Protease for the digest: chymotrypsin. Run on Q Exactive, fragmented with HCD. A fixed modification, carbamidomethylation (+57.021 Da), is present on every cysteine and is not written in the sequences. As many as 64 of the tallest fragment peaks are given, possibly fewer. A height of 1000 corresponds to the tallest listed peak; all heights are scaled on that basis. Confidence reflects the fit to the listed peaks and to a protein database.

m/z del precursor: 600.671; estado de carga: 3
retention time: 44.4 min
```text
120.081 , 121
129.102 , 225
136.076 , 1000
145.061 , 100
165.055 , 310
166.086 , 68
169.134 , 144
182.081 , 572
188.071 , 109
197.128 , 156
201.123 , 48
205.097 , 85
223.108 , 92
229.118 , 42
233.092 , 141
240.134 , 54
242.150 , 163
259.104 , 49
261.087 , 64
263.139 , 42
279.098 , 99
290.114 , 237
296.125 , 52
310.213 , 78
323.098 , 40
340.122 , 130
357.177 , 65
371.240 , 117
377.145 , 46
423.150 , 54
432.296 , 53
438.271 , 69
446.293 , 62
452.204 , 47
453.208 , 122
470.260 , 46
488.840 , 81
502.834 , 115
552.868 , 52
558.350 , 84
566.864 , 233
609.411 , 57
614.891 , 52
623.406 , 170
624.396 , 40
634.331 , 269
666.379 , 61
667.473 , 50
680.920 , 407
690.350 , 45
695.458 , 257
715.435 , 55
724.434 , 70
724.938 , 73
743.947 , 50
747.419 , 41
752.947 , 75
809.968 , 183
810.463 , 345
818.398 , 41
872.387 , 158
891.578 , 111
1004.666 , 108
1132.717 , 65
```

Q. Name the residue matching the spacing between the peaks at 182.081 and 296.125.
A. They sit 114.044 apart, and that matches asparagine (N) (residue mass 114.043).

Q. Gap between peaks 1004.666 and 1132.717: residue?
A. They sit 128.051 apart, and that matches glutamine (Q) (residue mass 128.059).

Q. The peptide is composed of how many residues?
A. Number of residues: 16.

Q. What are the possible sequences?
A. LTRPKVPVLQLDSGNY (prob. 0.99)

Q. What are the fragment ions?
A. {"imm Y": 136.076, "int. SG": 145.061, "y1": 182.081, "b2-H2O": 197.128, "int. LD-CO": 201.123, "int. LD": 229.118, "int. LQ": 242.150, "int. SGN": 259.104, "y2-NH3": 279.098, "y2": 296.125, "int. PVL": 310.213, "int. QLD": 357.177, "b3": 371.240, "y4-NH3": 423.150, "int. PVLQ": 438.271, "b8^2": 446.293, "int. LQLD": 470.260, "b9^2": 502.834, "b10-NH3^2": 558.350, "b10^2": 566.864, "b11-NH3^2": 614.891, "b11^2": 623.406, "int. PVLQLD": 666.379, "b12^2": 680.920, "b6": 695.458, "b13-H2O^2": 715.435, "b13^2": 724.434, "b13^2+i": 724.938, "b14-H2O^2": 743.947, "b14^2": 752.947, "b15^2": 809.968, "b15^2+i": 810.463, "b8": 891.578, "b9": 1004.666, "b10": 1132.717}

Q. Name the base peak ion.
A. The peak at m/z 136.076 belongs to imm Y, i.e. the immonium ion of tyrosine.

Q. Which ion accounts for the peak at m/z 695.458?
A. m/z 695.458 is due to b6, that is, the first 6 residues (LTRPKV), charge 1+.

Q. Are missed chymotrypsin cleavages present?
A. 3 in total, after L1, L9 and L11.

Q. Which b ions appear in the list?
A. b3, b6, b8, b9, b10, b11, b12, b13, b14 and b15.